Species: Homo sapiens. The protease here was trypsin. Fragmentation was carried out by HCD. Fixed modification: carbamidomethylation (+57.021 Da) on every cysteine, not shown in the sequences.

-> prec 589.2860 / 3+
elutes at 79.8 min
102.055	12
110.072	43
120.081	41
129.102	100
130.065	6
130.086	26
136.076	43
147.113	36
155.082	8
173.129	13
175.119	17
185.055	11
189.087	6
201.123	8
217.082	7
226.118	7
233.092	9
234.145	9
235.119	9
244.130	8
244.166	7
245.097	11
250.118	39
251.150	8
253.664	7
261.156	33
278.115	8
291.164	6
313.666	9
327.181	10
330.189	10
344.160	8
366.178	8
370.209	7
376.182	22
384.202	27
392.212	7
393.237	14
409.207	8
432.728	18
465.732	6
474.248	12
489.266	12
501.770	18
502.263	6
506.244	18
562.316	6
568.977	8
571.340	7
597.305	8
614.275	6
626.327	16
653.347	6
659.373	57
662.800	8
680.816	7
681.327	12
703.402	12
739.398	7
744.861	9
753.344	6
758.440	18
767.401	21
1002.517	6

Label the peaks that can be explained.
y_1-H2O: 129.102
immonium Y: 136.076
immonium H: 110.072
immonium F: 120.081
a_2: 250.118
y_1: 147.113
y_2: 261.156
y_1-NH3: 130.086
y_3: 376.182
y_5: 626.327
y_4: 489.266
immonium E: 102.055
y_12 2+: 744.861
y_5 2+: 313.666
int. HIN[+0.9840]: 366.178
y_2-NH3: 244.130
b_2: 278.115
y_6 2+: 370.209
y_11 2+: 680.816
b_12 2+: 753.344

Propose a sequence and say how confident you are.
  NYKSEEEFIHIN[+0.9840]NK (probable, 95%)

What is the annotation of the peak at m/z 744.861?
mz=744.861; ion=y_12 2+; description=the last 12 residues (KSEEEFIHINNK), charge 2+

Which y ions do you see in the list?
y1, y2, y3, y4, y5, y6, y11 and y12.